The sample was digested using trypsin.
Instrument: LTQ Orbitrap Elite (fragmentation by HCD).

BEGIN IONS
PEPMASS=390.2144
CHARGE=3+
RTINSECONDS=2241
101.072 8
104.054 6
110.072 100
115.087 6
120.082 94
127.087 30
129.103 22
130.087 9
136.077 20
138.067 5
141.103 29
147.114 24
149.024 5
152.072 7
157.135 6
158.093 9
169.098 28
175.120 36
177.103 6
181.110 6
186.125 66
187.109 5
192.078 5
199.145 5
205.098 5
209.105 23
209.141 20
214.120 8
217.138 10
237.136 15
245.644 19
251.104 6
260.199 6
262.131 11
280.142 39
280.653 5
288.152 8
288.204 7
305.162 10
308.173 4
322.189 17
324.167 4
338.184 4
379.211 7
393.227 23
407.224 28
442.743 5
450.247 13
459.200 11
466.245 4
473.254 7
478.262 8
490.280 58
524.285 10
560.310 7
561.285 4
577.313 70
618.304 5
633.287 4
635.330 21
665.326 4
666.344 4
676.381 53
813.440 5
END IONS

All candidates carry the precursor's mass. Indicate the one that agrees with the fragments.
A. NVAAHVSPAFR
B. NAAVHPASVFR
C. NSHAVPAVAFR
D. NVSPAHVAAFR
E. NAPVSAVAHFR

Chosen: A (NVAAHVSPAFR).

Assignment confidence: very high, 99%
Matched peaks:
ion	m/z
immonium H	110.072
immonium F	120.082
int. PA-CO	141.103
y1-NH3	158.093
int. PA	169.098
y1	175.120
int. AH-CO	181.110
a2	186.125
int. VS	187.109
int. AH	209.105
int. HV-CO	209.141
b2	214.120
int. HV	237.136
y4++	245.644
int. AAH	280.142
b6-NH3++	288.152
y2-NH3	305.162
int. AHV	308.173
y2	322.189
int. HVS	324.167
b4-H2O	338.184
int. VAAH	379.211
y3	393.227
y7++	407.224
y8++	442.743
y4-NH3	473.254
y9++	478.262
y4	490.280
y5	577.313
y6	676.381
y7	813.440